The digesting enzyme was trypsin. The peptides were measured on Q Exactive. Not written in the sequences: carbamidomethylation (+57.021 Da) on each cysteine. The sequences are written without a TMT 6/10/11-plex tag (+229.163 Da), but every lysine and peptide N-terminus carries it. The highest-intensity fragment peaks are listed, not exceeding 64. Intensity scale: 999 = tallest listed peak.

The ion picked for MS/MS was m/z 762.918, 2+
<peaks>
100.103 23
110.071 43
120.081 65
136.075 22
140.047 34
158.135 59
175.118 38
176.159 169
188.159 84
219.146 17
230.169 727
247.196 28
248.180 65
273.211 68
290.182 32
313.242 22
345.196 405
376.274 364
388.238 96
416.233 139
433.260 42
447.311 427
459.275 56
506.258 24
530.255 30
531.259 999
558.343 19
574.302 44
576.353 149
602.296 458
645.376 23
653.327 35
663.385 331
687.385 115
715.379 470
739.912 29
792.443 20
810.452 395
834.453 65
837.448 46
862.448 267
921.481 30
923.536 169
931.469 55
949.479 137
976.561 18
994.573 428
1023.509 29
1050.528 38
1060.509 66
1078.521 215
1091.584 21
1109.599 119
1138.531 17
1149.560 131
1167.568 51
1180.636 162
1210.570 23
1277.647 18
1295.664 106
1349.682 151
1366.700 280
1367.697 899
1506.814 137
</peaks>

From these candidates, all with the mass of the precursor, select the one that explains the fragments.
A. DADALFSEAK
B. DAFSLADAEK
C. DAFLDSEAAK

Option A: DADALFSEAK.

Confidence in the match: 0.99
Annotated peaks: 376.27 [y1+ +K]; 447.31 [y2+ +A]; 576.35 [y3+ +E]; 663.39 [y4+ +S]; 810.45 [y5+ +F]; 923.54 [y6+ +L]; 994.57 [y7+ +A]; 1109.60 [y8+ +D]; 1180.64 [y9+ +A]; 345.20 [b1+ +D]; 416.23 [b2+ +A]; 531.26 [b3+ +D]; 602.30 [b4+ +A]; 715.38 [b5+ +L]; 862.45 [b6+ +F]; 949.48 [b7+ +S]; 1078.52 [b8+ +E]; 1149.56 [b9+ +A]; 558.34 [y3-H2O+]; 645.38 [y4-H2O+]; 792.44 [y5-H2O+]; 976.56 [y7-H2O+]; 1091.58 [y8-H2O+]; 931.47 [b7-H2O+]; 1060.51 [b8-H2O+]; 388.24 [a2+]; 574.30 [a4+]; 687.39 [a5+]; 834.45 [a6+]; 921.48 [a7+]; 1050.53 [a8+]; 120.08 [Imm-F]; 230.17 [whole tag]